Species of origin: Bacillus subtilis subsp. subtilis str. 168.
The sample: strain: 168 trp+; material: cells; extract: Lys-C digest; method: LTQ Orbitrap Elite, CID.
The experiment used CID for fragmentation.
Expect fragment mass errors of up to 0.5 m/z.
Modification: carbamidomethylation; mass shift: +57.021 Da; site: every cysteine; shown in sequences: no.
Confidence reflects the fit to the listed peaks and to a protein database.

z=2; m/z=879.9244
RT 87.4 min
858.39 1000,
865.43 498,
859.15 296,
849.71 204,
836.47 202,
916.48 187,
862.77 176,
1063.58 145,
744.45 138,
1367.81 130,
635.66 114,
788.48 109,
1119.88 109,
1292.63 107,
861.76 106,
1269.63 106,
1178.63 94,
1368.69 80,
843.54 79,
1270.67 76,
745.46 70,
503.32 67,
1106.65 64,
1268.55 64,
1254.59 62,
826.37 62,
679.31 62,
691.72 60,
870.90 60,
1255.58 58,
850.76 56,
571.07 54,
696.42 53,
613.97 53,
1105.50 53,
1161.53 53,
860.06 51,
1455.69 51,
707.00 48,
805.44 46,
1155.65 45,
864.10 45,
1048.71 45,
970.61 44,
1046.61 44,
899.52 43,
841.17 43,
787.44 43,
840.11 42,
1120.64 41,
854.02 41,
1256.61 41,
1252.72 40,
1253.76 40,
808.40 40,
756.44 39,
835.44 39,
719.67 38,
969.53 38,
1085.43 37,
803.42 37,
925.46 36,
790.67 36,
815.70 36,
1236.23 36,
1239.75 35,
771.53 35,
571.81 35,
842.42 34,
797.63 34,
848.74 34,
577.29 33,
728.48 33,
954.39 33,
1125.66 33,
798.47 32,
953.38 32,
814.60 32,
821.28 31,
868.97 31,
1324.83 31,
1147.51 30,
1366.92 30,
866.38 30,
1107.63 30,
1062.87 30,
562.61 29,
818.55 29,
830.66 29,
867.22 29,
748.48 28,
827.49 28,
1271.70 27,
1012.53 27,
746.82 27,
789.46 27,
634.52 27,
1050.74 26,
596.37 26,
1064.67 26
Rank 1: FGVYNDFGANK[Carbamyl]DQLK
Posterior probability: 0.90
Other contenders: -
Mods: carbamylation on K11 | Calculated mass: 1757.8373 Da | Error: -1.7 ppm | Neutral mass: 1757.834 Da
Marked peaks: 503.32 -> y_4, 679.31 -> b_6-NH3, 696.42 -> b_6, 788.48 -> y_6, 789.46 -> y_6 isotope, 826.37 -> b_7-NH3, 827.49 -> b_7-NH3 isotope, 899.52 -> y_8-NH3, 916.48 -> y_8, 954.39 -> b_9-NH3, 1063.58 -> y_9, 1064.67 -> y_9 isotope, 1085.43 -> b_10, 1178.63 -> y_10, 1292.63 -> y_11, 1455.69 -> y_12